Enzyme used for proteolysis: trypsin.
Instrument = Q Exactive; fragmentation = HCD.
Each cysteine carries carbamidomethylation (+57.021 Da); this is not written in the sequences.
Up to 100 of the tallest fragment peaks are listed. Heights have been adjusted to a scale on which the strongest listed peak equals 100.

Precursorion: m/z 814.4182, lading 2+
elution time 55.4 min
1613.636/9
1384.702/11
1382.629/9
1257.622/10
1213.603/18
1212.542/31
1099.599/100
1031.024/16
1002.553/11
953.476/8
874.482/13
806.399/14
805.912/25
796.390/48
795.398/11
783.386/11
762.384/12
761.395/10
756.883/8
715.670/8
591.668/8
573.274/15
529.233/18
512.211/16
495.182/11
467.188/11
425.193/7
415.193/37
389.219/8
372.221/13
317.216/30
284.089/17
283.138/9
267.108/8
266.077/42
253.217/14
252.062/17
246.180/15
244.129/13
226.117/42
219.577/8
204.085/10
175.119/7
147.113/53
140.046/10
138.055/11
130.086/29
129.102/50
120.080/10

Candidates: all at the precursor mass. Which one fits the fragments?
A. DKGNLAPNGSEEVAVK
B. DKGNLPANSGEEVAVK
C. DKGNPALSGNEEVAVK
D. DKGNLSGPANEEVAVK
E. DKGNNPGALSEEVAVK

E, DKGNNPGALSEEVAVK. Matched b and y ion counts: 9 for A, 8 for B, 9 for C, 8 for D and 13 for E.

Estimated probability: 0.99
Interpreted peaks: 147.113 = y1, 246.180 = y2, 317.216 = y3, 761.395 = y7, 874.482 = y8, 1002.553 = y10, 1099.599 = y11, 1384.702 = y14, 244.129 = b2, 415.193 = b4, 529.233 = b5, 1212.542 = b12, 1382.629 = b14, 129.102 = y1-H2O, 130.086 = y1-NH3, 226.117 = b2-H2O, 283.138 = b3-H2O, 512.211 = b5-NH3, 805.912 = p-NH3 2+